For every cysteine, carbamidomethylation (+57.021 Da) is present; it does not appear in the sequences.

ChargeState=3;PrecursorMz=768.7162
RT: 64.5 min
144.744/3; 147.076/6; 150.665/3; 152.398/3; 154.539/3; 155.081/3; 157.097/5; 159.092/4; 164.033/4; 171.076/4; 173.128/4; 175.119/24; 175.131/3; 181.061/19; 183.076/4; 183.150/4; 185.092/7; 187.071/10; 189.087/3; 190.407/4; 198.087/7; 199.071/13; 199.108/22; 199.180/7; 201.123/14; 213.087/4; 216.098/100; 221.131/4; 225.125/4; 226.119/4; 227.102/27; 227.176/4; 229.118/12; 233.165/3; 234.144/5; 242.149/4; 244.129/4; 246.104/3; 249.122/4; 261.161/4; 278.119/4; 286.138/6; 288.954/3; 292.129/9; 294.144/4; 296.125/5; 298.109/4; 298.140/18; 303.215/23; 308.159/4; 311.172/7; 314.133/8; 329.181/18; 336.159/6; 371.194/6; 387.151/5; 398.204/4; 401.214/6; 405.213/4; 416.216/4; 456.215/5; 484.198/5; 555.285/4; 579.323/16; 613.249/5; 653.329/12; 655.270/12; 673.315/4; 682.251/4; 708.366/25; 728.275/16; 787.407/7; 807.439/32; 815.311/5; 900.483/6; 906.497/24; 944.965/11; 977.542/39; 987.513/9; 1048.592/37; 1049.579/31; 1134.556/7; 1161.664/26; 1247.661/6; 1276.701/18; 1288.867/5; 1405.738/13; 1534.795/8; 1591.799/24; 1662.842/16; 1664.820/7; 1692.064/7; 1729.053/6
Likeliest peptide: SQLSPEAGEEDLAAVVEFEKR - secure
Modified residues: none
Formula: C99H158N26O37
Bond coverage: 17 of 20
Source protein: Endothelin-converting enzyme 1 (MMYC01_201511, A0A175WEE0)
Neutral mass: 2303.127 Da
Termini: one end was not made by the enzyme
Order taken from the database: S1-Q2, P5-E6, F18-E19
Assigned peaks:
175.12,y1
303.22,y2
579.32,y4
708.37,y5
807.44,y6
906.50,y7
977.54,y8
1048.59,y9
1161.66,y10
1276.70,y11
1405.74,y12
1534.80,y13
1591.80,y14
1662.84,y15
944.97,y17^2
216.10,b2
329.18,b3
416.22,b4
787.41,y14-18^2
198.09,b2-18
199.07,b2-17
311.17,b3-18
398.20,b4-18
157.10,int. SP-28
173.13,int. LS-28
185.09,int. SP
187.07,int. GE
199.11,int. PE-28
201.12,int. LS
227.10,int. PE
229.12,int. DL
242.15,int. QL
296.13,int. SPE-18
298.14,int. PEA
314.13,int. SPE
371.19,int. DLAA
387.15,int. EAGE
405.21,int. FEK
613.25,int. PEAGEE

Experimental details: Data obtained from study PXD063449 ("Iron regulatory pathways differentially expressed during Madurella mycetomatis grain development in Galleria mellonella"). The sample was taken from Madurella mycetomatis. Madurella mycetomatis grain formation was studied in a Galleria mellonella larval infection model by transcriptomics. Sample conditions: strain: MM55; material: mycelia; treatment: iron limitation; time: 7 days; medium: iron-deplete yeast nitrogen base with glucose and glutamine, pH 6.5; extract: SDS lysate, FASP tryptic digest. Proteolysis: trypsin. Fragmentation was carried out by HCD, with Q Exactive as the instrument.